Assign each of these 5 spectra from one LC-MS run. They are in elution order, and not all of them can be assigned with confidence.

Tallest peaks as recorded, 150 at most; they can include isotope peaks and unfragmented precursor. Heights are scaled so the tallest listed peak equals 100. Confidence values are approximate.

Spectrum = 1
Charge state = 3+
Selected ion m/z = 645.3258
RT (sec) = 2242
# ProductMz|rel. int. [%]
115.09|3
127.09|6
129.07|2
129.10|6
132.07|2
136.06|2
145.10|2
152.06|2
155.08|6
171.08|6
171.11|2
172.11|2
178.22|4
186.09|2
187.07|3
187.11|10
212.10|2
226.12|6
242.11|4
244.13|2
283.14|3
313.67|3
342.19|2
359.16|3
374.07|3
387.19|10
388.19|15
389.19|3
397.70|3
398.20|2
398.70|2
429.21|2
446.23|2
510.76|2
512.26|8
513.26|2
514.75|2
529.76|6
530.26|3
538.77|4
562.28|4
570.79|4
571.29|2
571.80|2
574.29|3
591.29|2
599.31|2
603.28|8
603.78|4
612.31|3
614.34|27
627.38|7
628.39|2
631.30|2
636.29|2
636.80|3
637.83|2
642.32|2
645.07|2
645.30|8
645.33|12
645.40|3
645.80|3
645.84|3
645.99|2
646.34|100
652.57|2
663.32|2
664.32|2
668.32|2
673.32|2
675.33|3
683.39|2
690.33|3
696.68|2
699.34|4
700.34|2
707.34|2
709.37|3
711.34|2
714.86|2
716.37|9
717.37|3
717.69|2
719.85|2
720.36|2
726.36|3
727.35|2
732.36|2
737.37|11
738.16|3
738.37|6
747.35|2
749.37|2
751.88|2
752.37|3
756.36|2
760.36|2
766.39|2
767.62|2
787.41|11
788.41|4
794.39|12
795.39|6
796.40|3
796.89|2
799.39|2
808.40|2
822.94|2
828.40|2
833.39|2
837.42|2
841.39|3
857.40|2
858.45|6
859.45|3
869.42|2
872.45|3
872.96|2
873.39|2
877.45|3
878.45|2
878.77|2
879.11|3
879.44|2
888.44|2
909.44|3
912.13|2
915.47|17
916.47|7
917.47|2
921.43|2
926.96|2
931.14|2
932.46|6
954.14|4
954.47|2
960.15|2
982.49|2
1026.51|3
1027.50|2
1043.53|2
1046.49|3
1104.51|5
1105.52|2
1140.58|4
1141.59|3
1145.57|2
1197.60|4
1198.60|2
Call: no confident match

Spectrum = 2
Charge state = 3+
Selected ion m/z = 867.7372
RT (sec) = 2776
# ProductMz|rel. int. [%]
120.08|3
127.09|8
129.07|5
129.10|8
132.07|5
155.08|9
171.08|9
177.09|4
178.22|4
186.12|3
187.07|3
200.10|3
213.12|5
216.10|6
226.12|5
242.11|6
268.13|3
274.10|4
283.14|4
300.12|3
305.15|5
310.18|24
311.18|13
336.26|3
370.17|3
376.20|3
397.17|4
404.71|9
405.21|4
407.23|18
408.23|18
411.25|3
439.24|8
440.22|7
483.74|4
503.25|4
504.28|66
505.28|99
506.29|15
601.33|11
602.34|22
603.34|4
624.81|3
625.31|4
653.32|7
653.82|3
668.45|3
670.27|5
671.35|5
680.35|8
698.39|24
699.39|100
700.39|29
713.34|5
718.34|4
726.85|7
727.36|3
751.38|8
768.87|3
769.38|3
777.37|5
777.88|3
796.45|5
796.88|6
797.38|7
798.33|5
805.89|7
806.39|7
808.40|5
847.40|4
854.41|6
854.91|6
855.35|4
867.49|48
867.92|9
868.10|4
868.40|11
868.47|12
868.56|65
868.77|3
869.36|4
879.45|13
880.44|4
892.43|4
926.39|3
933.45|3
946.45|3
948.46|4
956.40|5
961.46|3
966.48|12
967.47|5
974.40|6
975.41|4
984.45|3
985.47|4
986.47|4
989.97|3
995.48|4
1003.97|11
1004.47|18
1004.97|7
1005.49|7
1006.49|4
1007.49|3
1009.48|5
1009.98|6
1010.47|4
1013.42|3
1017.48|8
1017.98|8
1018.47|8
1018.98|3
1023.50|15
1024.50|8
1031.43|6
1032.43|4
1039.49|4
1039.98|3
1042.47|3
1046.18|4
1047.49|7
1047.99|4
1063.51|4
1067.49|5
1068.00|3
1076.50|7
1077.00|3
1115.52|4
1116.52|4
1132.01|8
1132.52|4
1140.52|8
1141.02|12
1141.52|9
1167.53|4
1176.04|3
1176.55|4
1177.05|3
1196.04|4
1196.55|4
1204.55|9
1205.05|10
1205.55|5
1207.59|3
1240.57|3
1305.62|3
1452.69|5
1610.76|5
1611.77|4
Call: no confident match

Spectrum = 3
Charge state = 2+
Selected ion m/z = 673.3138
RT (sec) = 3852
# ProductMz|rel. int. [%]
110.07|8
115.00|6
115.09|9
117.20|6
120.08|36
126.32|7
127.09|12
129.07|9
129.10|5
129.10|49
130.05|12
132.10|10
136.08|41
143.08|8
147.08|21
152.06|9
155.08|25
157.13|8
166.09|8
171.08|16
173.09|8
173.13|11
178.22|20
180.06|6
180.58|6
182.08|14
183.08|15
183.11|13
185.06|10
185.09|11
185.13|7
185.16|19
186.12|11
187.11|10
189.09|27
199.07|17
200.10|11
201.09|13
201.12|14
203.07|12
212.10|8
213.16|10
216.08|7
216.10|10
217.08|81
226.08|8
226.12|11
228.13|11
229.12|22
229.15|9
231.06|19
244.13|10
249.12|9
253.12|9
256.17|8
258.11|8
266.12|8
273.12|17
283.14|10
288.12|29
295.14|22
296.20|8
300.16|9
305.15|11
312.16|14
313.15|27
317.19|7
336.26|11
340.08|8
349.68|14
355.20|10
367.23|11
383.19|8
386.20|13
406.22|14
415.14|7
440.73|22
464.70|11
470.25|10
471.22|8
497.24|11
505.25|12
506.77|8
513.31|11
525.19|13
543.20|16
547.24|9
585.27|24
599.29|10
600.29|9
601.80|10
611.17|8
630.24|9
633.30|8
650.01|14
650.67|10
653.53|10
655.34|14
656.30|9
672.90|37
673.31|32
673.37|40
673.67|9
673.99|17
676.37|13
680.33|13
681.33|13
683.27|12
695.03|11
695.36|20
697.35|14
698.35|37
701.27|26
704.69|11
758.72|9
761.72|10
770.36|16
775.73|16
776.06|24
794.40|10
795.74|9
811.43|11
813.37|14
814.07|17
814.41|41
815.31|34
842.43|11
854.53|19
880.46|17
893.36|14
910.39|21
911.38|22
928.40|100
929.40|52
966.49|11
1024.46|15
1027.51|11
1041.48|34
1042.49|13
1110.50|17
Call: none found

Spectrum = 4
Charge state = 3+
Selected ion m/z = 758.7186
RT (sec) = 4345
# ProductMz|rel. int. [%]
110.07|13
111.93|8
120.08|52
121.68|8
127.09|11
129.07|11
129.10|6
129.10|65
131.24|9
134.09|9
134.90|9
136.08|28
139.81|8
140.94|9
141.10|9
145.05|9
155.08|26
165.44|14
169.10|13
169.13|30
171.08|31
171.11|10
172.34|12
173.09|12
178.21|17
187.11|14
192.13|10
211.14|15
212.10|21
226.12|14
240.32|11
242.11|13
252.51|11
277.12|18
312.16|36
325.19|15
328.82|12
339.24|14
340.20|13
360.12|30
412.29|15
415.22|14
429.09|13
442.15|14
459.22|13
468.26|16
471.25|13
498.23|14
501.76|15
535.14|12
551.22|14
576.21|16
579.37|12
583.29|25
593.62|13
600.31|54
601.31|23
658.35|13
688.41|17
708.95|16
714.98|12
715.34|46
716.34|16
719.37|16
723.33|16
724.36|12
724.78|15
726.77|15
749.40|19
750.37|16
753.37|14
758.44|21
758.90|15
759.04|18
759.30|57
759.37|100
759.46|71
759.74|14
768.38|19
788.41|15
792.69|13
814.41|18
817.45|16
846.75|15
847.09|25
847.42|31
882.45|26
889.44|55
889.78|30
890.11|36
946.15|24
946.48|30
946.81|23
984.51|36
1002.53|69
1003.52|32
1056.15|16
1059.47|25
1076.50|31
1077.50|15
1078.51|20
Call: LGKIEFEGQPVDFVDPNKQN - fairly confident, 90%
From protein: Carbamoyl-phosphate synthase [ammonia], mitochondrial (CPS1, P31327)
Fragment assignments: immonium F at 120.08 | b3-H2O^2 at 141.10 | b2 at 171.11 | internal-PVD at 312.16 | internal-QPV at 325.19 | internal-PNK at 340.20 | b4 at 412.29 | internal-PVDF at 459.22 | internal-PNKQ at 468.26 | b9^2 at 501.76 | y5-NH3 at 583.29 | y5 at 600.31 | y5 isotope at 601.31 | b6 at 688.41 | y6 at 715.34 | y6 isotope at 716.34 | y7 at 814.41 | b7 at 817.45 | b9-H2O at 984.51 | b9 at 1002.53 | y9-NH3 at 1059.47 | y9 at 1076.50 | y9 isotope at 1077.50 | y9 2nd isotope at 1078.51

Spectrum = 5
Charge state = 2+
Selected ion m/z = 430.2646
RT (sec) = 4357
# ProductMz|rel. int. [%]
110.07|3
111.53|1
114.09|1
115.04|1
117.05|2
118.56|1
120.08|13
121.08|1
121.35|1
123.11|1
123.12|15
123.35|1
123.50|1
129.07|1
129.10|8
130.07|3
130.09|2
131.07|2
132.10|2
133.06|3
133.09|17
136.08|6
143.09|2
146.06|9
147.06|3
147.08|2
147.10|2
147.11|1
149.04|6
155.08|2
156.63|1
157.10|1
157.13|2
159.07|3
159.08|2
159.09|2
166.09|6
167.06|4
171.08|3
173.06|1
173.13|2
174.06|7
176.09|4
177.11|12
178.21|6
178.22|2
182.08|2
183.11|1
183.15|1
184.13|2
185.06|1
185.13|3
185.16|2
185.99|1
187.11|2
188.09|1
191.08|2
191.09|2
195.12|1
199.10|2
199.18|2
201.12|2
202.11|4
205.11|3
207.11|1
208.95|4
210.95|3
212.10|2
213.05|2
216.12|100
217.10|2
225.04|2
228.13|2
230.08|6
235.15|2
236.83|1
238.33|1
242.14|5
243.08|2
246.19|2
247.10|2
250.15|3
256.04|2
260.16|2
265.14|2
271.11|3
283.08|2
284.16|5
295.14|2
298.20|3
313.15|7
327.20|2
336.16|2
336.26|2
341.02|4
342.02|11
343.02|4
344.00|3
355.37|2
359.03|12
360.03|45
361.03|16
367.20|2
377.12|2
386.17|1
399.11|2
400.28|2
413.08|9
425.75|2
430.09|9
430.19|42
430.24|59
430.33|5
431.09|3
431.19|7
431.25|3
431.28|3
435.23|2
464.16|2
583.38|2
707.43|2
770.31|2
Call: unassigned

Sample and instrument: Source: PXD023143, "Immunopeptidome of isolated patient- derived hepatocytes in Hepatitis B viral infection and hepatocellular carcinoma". Organism of origin: Homo sapiens. The sample: extract: HLA-I bound peptides (immunoprecipitation). Was there a digestion step? No, the peptides were measured without protease treatment. Fragment spectra were generated by HCD and measured on Orbitrap Fusion Lumos.